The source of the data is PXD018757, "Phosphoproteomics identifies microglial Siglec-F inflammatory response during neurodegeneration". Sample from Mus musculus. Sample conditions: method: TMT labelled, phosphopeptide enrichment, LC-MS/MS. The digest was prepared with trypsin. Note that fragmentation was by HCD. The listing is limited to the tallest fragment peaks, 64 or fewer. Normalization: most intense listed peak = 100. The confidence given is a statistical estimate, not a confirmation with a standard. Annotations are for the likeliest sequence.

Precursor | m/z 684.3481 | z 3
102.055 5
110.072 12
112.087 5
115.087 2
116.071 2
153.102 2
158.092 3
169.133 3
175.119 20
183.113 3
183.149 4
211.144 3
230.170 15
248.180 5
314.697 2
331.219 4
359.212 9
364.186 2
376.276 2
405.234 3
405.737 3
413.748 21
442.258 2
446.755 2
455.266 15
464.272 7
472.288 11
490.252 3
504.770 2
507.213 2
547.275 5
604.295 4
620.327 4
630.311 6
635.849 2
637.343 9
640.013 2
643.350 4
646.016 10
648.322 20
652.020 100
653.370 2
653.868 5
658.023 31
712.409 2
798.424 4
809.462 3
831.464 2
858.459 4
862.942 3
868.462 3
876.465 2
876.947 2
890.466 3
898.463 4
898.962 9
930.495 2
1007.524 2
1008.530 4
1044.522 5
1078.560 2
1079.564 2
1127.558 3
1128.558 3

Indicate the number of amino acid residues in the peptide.
Residues: 16.

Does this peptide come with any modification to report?
Yes, list a TMT 6/10/11-plex tag on the N-terminus and phosphorylation on T9.

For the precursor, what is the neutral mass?
First m/z − 1.00728, then × 3: 2050.022 Da.

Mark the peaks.
102.055 = Imm-E; 112.087 = Imm-R-NH3; 158.092 = y1-NH3; 175.119 = y1; 230.170 = cleaved tag; 314.697 = y5^2; 331.219 = a1; 359.212 = b1; 405.234 = y7-NH3^2; 405.737 = y7-NH3^2 iso1; 413.748 = y7^2; 472.288 = y4; 490.252 = b2; 547.275 = b3; 620.327 = a4; 630.311 = b4-H2O; 648.322 = b4; 653.370 = y12-H3PO4^2; 712.409 = y6-NH3; 809.462 = y7-NH3; 858.459 = b6; 1044.522 = b8; 1127.558 = b9-H3PO4; 1128.558 = b9-H3PO4 iso1

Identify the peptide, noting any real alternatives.
[TMT6plex]-EMGTPLADT[Phospho]PTRPVTR
Posterior probability: 99%
Runners-up: none